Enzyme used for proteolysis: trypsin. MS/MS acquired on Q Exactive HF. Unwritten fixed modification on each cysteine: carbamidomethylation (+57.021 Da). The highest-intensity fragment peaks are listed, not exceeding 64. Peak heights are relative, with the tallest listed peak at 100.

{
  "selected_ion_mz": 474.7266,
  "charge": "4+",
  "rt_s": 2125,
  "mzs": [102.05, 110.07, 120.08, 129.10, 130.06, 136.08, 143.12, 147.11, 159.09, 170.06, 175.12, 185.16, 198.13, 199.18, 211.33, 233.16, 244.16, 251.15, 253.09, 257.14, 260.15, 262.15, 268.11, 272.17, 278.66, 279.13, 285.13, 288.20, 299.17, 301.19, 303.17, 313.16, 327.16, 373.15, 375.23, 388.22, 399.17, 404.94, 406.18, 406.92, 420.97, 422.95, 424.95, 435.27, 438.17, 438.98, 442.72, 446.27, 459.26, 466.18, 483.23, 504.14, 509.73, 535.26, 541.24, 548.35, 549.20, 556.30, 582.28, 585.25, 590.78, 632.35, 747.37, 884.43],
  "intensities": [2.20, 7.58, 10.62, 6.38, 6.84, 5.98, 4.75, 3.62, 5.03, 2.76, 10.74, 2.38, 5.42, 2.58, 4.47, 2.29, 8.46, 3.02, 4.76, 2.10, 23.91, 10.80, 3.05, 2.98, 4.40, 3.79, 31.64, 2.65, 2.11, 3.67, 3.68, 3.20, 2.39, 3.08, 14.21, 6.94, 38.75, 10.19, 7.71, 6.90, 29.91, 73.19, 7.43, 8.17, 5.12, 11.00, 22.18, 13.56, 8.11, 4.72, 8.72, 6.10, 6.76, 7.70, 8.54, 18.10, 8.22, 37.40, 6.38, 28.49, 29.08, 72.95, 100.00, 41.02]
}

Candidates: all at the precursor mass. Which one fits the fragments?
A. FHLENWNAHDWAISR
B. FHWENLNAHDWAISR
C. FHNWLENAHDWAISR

Select C (FHNWLENAHDWAISR). The b and y ion matches total 10 for A, 10 for B and 12 for C.

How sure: almost certain
Annotation: 175.12 (y1), 262.15 (y2), 375.23 (y3), 446.27 (y4), 632.35 (y5), 747.37 (y6), 884.43 (y7), 442.72 (y7(2+)), 535.26 (y9(2+)), 285.13 (b2), 399.17 (b3), 585.25 (b4), 590.78 (y10-H2O(2+)), 257.14 (a2), 253.09 (int(HD)), 373.15 (int(DWA)), 102.05 (imm E), 110.07 (imm H), 120.08 (imm F), 159.09 (imm W)